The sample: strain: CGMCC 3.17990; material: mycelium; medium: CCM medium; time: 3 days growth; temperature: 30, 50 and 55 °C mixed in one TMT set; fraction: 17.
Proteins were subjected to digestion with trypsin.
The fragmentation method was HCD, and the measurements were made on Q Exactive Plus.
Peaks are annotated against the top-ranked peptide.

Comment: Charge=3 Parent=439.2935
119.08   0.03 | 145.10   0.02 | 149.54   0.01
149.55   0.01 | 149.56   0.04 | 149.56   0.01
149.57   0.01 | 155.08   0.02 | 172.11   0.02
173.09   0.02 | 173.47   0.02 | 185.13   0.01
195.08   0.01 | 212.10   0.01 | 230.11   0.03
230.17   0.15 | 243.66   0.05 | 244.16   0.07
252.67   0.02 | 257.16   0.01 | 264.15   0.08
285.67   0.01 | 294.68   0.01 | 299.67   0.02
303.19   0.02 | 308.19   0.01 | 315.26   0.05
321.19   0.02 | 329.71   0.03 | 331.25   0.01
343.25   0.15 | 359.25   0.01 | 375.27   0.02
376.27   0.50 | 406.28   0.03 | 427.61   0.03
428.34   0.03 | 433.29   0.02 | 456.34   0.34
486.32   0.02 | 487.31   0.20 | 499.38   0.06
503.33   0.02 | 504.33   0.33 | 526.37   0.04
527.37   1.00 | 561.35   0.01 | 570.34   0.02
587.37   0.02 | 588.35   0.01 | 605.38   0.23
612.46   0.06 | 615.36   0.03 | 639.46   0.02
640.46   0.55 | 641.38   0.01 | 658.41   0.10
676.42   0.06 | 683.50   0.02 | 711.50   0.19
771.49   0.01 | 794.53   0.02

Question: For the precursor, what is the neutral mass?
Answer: Taking the proton mass 1.00728 off the m/z and then multiplying by 3 gives 1314.859 Da.

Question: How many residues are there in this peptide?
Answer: Length: 8 residues.

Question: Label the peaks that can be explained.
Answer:
- y1, 376.27
- y2, 504.33
- y2²⁺, 252.67
- y3, 605.38
- y3²⁺, 303.19
- y4, 676.42
- b1, 343.25
- b2, 456.34
- b3, 527.37
- b4, 640.46
- b5, 711.50
- y1-NH3, 359.25
- y2-H2O, 486.32
- y2-NH3²⁺, 244.16
- y3-H2O, 587.37
- y3-NH3, 588.35
- y3-NH3²⁺, 294.68
- y4-H2O, 658.41
- y4-H2O²⁺, 329.71
- y5-H2O, 771.49
- b6-H2O, 794.53
- a1, 315.26
- a2, 428.34
- a3, 499.38
- a4, 612.46
- a5, 683.50
- p-H2O³⁺, 433.29
- int AT-CO, 145.10
- int AT-H2O, 155.08
- int AT, 173.09
- int LA, 185.13
- int TQ-H2O, 212.10
- int TQ, 230.11
- whole tag, 230.17

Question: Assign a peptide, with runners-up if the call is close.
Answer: [TMT6plex]-LLALATQK[TMT6plex]
Confidence in the match: 0.99

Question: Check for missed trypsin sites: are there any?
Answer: No.

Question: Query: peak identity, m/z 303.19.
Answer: The m/z 303.19 peak is y3²⁺, meaning the last 3 residues (TQK), charge 2+.